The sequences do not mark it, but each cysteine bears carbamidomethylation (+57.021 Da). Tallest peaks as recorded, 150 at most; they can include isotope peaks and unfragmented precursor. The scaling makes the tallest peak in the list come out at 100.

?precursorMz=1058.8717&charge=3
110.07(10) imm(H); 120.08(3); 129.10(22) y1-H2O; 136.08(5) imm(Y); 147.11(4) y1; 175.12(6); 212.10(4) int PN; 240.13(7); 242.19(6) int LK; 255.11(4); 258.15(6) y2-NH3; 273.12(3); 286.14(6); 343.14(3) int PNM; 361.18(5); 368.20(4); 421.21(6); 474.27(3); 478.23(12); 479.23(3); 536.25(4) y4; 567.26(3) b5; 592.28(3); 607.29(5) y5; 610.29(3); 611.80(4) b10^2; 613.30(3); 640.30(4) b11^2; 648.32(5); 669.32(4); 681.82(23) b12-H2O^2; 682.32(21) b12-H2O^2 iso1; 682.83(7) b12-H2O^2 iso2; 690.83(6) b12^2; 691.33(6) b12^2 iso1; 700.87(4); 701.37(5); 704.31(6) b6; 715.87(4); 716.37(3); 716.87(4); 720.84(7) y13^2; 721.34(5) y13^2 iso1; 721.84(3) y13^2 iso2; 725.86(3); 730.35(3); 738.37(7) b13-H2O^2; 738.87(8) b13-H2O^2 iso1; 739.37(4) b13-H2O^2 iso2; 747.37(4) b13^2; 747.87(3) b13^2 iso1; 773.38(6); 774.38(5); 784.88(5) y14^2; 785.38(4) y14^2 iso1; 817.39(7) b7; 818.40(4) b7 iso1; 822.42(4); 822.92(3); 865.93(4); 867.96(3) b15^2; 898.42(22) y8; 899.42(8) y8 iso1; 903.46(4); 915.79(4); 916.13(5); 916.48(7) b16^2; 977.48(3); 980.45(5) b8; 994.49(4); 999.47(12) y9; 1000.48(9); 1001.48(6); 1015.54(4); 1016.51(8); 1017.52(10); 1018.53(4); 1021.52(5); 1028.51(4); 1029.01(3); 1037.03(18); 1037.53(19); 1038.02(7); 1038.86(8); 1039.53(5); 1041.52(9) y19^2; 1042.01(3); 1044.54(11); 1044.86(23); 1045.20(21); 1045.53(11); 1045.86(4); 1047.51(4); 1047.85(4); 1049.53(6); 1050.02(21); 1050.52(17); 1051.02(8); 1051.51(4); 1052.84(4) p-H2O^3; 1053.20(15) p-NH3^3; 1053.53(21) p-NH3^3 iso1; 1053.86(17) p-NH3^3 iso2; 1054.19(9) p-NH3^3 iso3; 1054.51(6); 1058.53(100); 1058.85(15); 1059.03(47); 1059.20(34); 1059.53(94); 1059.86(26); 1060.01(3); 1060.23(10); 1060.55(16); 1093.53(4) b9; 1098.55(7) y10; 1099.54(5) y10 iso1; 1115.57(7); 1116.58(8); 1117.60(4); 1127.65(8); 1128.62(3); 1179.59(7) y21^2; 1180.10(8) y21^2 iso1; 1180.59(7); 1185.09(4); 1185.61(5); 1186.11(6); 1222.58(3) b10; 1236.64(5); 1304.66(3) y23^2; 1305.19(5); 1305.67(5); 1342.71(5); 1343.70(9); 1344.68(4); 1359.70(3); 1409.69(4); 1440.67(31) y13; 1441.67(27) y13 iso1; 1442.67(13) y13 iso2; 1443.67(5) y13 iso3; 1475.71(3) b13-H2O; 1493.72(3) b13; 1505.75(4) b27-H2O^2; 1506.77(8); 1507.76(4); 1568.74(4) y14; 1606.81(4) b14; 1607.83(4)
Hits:
1) (carb)-ALSDHHIYLEGTLLKPNMVTPGHACTQK (secure)
Mods: carbamylation on the N-terminus
Molecular formula: C138H220N40O42S2
Mass error: +5.7 ppm
Bonds covered: 18 of 27
Precursor neutral mass: 3173.593 Da
Order not fixed by the main ion series: A1-H5, N17-M18, P21-H23, C25-Q27

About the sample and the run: Sample origin: Homo sapiens. The protease here was trypsin. Fragmentation | HCD.